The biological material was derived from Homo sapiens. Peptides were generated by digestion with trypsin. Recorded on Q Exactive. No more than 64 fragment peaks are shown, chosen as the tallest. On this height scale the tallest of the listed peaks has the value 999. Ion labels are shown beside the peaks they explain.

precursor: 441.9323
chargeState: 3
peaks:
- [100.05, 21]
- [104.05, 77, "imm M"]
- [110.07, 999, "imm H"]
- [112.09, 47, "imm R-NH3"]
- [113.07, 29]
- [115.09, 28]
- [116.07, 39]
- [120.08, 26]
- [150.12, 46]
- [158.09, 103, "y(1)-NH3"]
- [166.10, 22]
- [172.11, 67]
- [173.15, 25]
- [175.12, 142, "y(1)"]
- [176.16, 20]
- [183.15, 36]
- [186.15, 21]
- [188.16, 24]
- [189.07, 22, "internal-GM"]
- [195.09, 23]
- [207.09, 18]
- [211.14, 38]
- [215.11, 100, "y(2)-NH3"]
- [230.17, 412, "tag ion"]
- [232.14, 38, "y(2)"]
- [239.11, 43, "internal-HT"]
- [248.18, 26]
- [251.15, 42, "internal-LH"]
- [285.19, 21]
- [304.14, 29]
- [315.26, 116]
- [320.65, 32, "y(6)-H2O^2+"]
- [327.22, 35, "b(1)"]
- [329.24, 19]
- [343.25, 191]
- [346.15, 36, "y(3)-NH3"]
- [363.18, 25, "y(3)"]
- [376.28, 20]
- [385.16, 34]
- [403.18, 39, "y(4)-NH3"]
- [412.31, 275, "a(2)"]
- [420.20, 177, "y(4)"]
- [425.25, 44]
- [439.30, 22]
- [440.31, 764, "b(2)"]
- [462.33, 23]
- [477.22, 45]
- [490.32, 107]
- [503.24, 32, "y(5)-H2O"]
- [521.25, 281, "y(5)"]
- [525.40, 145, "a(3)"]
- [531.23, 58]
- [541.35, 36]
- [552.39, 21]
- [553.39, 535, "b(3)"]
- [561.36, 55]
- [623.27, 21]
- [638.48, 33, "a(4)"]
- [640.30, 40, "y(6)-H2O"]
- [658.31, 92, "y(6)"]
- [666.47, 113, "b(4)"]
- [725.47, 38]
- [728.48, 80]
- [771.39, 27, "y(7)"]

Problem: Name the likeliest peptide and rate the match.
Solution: [+229.1629]-PLLLHTGMGR (confidence 99%)

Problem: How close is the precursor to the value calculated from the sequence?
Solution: The calculated m/z is 441.9305, so the error is +4.2 ppm.

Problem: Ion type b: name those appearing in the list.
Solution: b1, b2, b3 and b4.